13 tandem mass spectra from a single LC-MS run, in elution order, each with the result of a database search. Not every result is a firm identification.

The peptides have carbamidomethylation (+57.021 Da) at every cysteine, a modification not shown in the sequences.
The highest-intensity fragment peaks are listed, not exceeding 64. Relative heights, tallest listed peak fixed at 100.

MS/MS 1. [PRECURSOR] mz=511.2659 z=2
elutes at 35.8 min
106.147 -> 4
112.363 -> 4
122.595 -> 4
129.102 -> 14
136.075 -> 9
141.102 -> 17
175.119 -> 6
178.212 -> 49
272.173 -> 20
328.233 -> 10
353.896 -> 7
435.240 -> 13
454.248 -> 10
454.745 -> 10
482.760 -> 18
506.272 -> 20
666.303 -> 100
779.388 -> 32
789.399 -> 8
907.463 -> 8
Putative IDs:
1. K(gg)LCAYPR (0.99)
Mods: a diglycine remnant of ubiquitin on K1
Monoisotopic mass: 1020.5175 Da
Explained intensity: 58%
What each peak is:
immonium Y: 136.075
y1: 175.119
y2: 272.173
a2: 328.233
y3: 435.240
y4: 506.272
y5: 666.303
y6: 779.388

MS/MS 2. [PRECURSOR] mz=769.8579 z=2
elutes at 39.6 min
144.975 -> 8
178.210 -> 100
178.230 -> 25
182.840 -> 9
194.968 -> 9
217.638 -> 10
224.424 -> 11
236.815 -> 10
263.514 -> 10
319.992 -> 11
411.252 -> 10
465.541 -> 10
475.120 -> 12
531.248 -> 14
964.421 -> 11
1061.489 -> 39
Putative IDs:
1. VSGSFPEDSSK(gg)ER (0.60)
What each peak is:
y8++: 531.248
y7: 964.421
y8: 1061.489

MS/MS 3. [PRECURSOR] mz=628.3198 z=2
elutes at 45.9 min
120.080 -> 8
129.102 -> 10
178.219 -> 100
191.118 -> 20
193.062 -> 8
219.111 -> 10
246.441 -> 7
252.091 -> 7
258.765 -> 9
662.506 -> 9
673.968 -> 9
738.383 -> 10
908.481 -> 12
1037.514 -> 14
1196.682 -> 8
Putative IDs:
1. AFEAVDK(gg)AYK (0.85)
Mods: a diglycine remnant of ubiquitin on K7
Monoisotopic mass: 1254.6245 Da
Explained intensity: 35%
What each peak is:
immonium F: 120.080
y1-H2O: 129.102
a2: 191.118
b2: 219.111
y5: 738.383
y7: 908.481
y8: 1037.514

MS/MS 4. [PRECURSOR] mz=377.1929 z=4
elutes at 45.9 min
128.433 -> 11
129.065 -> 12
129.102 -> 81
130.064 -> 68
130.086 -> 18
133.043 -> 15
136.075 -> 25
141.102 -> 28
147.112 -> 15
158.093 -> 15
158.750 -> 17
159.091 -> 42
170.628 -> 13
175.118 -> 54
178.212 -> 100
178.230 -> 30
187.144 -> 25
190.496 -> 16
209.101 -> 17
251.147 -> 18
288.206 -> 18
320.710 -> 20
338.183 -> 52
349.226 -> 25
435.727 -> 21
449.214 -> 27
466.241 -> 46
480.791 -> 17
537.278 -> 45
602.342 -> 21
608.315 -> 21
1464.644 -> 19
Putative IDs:
1. KDPK(gg)EWAAQYR (0.90)
2. K(gg)DPKEWAAQYR (0.05)
Mods: a diglycine remnant of ubiquitin on K4
Monoisotopic mass: 1504.7423 Da
Explained intensity: 34%
What each peak is (best match):
immonium Y: 136.075
y1-NH3: 158.093
immonium W: 159.091
y1: 175.118
y2: 338.183
y3-NH3: 449.214
y3: 466.241
y4: 537.278
y5: 608.315

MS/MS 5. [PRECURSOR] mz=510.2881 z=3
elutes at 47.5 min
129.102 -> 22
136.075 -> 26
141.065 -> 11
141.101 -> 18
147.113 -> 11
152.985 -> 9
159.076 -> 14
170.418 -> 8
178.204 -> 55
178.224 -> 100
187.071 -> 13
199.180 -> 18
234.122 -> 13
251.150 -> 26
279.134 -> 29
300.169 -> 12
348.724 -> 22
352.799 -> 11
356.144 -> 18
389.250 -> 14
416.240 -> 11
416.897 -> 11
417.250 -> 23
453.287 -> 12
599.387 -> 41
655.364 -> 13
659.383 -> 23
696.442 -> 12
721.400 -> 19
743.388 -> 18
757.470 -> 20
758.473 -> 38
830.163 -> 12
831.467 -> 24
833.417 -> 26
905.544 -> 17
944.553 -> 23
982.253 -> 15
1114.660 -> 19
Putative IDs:
1. LHPEELGGPPLK(gg)K (0.90)
Mods: a diglycine remnant of ubiquitin on K12
Monoisotopic mass: 1527.8409 Da
Explained intensity: 21%
What each peak is:
y1-H2O: 129.102
y1: 147.113
b2: 251.150
y5++: 348.724
y2: 389.250
y4: 599.387
y5: 696.442
b8: 833.417

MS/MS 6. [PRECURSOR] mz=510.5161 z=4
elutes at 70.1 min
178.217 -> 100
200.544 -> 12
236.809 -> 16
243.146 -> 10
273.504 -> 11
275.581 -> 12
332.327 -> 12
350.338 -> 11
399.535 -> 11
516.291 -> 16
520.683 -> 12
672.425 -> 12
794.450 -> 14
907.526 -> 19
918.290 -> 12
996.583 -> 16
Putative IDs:
1. KNPDSQYGELIEK(gg)YIK (0.60)
What each peak is:
b2: 243.146
y5: 794.450
y6: 907.526

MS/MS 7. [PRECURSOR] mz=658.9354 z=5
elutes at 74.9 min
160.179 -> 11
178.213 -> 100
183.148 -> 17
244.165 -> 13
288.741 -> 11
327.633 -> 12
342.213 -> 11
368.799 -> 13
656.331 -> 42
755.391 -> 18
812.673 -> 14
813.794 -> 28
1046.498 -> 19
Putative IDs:
1. PEEM(ox)DKPLISLHLVDSDSSLAK(gg)VPDEAPK (0.35)
2. PEEM(ox)DK(gg)PLISLHLVDSDSSLAKVPDEAPK (0.25)
What each peak is (best match):
y2: 244.165
y6: 656.331
y7: 755.391
b19-H2O++: 1046.498

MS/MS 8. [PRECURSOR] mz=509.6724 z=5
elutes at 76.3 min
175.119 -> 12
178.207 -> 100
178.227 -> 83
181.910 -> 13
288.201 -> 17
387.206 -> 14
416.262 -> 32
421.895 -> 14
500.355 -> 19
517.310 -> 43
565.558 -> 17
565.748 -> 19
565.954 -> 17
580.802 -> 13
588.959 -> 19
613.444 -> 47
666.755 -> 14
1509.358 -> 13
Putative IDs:
1. GDNQPLHIFDK(gg)LHTSPLTQIR (0.60)
What each peak is:
y1: 175.119
y2: 288.201
y3: 416.262
y4: 517.310

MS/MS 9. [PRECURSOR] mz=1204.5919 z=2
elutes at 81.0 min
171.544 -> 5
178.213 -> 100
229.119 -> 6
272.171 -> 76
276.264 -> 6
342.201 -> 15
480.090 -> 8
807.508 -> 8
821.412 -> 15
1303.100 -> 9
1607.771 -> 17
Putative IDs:
1. DLLLNTMSQEEK(gg)AAYLSDPR (0.90)
Mods: a diglycine remnant of ubiquitin on K12
Monoisotopic mass: 2407.1689 Da
Explained intensity: 48%
What each peak is:
b2: 229.119
y2: 272.171
b3: 342.201
y7: 821.412
y13: 1607.771

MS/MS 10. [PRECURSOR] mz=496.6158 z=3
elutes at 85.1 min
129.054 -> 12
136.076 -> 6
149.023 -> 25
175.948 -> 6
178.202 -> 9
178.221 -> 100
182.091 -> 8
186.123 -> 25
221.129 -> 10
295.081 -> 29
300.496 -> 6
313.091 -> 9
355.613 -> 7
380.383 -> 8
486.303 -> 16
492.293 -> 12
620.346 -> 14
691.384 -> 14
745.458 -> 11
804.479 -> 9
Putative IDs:
1. NVIDK(gg)LAQFVAR (0.90)
Mods: a diglycine remnant of ubiquitin on K5
Monoisotopic mass: 1486.8256 Da
Explained intensity: 22%
What each peak is:
a2: 186.123
y4: 492.293
y5: 620.346
y6: 691.384
y7: 804.479

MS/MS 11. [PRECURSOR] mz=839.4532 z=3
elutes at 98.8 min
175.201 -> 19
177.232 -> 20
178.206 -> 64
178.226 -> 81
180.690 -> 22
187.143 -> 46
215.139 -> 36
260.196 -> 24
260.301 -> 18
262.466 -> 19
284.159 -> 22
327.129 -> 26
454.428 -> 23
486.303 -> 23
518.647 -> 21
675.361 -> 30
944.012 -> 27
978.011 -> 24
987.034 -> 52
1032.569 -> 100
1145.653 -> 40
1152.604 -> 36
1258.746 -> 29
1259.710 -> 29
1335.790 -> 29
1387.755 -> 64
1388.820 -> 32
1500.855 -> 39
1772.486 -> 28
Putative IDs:
1. ITSELSEANALELLSK(gg)LNDTIK (0.80)
2. ITSELSEANALELLSKLNDTIK(gg) (0.10)
What each peak is (best match):
a2: 187.143
b2: 215.139
y2: 260.196
b3-H2O: 284.159
y17-H2O++: 978.011
y17++: 987.034
y8: 1032.569
y9: 1145.653
y10: 1258.746
y11: 1387.755
y12: 1500.855

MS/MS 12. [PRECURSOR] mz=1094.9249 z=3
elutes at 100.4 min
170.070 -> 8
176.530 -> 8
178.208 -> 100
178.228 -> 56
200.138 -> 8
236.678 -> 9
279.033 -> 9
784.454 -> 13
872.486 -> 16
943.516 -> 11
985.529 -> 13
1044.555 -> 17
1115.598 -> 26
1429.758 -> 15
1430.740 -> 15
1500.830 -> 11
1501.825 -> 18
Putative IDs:
1. KAAIISAEGDSK(gg)AAELIANSLATAGDGLIELR (0.90)
Mods: a diglycine remnant of ubiquitin on K12
Monoisotopic mass: 3281.7467 Da
Explained intensity: 30%
What each peak is:
b2: 200.138
b8: 784.454
y8: 872.486
y9: 943.516
y10: 1044.555
y11: 1115.598
y14: 1429.758

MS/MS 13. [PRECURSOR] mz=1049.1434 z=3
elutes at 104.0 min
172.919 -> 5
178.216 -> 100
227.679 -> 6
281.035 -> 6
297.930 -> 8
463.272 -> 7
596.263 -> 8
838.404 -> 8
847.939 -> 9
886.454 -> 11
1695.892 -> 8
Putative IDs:
1. TGNAGEWCLMESDPGVFTELIK(gg)GFGCR (0.60)
What each peak is:
y5: 596.263
y6: 838.404
y14++: 847.939

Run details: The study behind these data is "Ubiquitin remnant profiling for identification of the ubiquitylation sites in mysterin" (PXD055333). This sample is of Homo sapiens origin. Experimental condition: strain: HEK293T; material: cells; genotype: mysterin RING finger mutant (H4014N) overexpression; extract: K-ε-GG ubiquitin remnant peptide enrichment. The digestion used trypsin. Fragment spectra were generated by HCD and measured on Orbitrap Fusion Lumos.